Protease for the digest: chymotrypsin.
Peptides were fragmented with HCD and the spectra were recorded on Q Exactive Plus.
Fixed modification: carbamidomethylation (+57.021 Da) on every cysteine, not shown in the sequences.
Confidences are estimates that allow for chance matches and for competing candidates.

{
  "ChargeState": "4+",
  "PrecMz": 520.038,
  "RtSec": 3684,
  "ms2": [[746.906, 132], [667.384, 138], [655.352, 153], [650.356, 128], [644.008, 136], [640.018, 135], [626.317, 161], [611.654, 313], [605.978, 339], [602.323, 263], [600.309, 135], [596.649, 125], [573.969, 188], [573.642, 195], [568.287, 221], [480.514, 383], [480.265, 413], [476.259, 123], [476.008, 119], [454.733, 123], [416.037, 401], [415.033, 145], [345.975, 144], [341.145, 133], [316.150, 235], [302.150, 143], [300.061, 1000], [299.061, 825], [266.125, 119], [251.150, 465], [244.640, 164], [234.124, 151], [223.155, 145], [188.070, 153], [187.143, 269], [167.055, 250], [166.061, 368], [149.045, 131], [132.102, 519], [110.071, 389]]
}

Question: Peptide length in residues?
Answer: Residue count: 17.

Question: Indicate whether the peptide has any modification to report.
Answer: None to report.

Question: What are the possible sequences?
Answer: IHQHDIVHRDLKPENLL (prob. 85%); HQHDIVHRDLKPENLLL (prob. 10%)
More than one peptide fits the precursor and some of the fragments.

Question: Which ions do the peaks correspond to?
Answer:
| m/z | ion |
|---|---|
| 132.102 | y1 |
| 667.384 | y11^2 |
| 655.352 | y16^3 |
| 251.150 | b2 |
| 316.150 | b5^2 |
| 626.317 | b10^2 |
| 746.906 | b12^2 |
| 573.642 | b14^3 |
| 611.654 | b15^3 |
| 223.155 | a2 |
| 341.145 | PEN internal |
| 110.071 | imm H |

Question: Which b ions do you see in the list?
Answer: b2, b5, b10, b12, b14 and b15.

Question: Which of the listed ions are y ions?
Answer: y1, y11 and y16.

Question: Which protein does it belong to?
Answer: Calcium/calmodulin-dependent protein kinase type II subunit gamma (CAMK2G, Q13555), residues 127 to 143.